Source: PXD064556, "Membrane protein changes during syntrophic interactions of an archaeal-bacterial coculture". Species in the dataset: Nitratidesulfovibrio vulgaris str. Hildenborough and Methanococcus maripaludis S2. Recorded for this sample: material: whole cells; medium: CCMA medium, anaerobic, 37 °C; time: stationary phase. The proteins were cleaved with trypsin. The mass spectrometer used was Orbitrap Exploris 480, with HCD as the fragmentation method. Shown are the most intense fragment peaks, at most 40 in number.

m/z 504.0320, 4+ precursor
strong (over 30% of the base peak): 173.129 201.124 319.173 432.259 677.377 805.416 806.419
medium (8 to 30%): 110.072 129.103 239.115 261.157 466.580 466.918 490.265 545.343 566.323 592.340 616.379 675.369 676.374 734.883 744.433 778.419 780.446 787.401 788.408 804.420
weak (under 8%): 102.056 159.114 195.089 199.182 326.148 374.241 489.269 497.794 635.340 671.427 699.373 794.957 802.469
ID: THSVTEKVHHLQAIISGR 0.99
PTMs: none | Formula: C87H145N29O26 | Calculated monoisotopic mass: 2012.0916 Da | Precursor error: +3.6 ppm | Bond coverage: 10 of 17 | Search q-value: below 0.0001 | Source protein: Glu/Leu/Phe/Val dehydrogenase family protein (DVU_0964, Q72DG5) | Location: 56-73 | Taxon: Nitratidesulfovibrio vulgaris | Observed mass: 2012.099 Da | Order taken from the database: T1-H2, T5-V8, H10-L11, S16-R18
Peak annotations:
102.056  immonium E
110.072  immonium H
239.115  b2
319.173  y3
326.148  b3
432.259  y4
466.580  b12³⁺
466.918  b12³⁺ iso1
490.265  b13³⁺
497.794  y9²⁺
545.343  y5
566.323  y10²⁺
592.340  y16³⁺
616.379  y6
635.340  b11²⁺
699.373  b12²⁺
734.883  b13²⁺
744.433  y7
794.957  y14²⁺
Probably mixed in: SLESVDLGGK, 2+, precursor 502.77. Ions: b2 201.124, y3 261.157, y4 374.241, y5 489.269, y7 675.369